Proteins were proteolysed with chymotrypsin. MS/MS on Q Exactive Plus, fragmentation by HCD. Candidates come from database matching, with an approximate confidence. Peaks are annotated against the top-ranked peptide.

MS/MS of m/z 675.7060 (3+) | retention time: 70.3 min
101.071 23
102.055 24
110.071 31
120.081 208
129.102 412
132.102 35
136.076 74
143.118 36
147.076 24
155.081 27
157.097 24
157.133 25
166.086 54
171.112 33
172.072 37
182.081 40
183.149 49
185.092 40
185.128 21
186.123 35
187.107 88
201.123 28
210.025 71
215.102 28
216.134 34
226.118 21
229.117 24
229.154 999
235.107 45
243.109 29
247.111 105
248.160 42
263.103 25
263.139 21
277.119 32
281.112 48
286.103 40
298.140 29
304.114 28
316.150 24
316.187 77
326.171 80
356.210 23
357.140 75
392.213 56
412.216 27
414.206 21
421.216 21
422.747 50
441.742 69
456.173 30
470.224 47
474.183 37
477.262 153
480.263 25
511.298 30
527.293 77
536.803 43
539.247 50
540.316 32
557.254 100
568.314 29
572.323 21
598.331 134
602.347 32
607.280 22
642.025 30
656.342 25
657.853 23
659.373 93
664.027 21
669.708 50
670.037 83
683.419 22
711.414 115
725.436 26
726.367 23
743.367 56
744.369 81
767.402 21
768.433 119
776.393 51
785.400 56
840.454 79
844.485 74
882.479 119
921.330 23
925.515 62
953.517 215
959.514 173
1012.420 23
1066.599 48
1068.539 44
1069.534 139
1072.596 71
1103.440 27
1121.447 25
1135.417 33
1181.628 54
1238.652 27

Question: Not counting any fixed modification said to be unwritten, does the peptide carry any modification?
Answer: No, there is none to report.

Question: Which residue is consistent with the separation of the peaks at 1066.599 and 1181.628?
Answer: A difference of 115.029 is observed; it matches aspartate (D), residue mass 115.027.

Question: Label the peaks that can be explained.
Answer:
953.517  b_10
959.514  y_10
477.262  b_10(2+)
598.331  b_6
768.433  b_8
882.479  b_9
711.414  b_7
659.373  y_7
670.037  p-NH3(3+)
527.293  b_5
844.485  y_9
1072.596  y_11
441.742  b_9(2+)
925.515  a_10
392.213  y_4
1181.628  b_12
669.708  p-H2O(3+)
422.747  y_9(2+)
1066.599  b_11
536.803  y_11(2+)
248.160  y_2
602.347  y_6
243.109  internal GNA
1238.652  b_13
480.263  y_10(2+)
102.055  y_1-H2O
657.853  y_14(2+)
356.210  b_7(2+)
683.419  a_7
572.323  y_12(2+)

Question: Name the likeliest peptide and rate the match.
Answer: GRVVDALGNAIDGKGPIGSKT
P(correct): 99%

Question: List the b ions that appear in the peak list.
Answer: b5, b6, b7, b8, b9, b10, b11, b12 and b13.

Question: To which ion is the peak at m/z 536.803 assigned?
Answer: m/z 536.803 = y_11(2+); the last 11 residues (IDGKGPIGSKT), charge 2+.

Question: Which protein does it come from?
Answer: ATP synthase F(1) complex subunit alpha, mitochondrial (ATP5F1A, P25705), residues 148 to 168.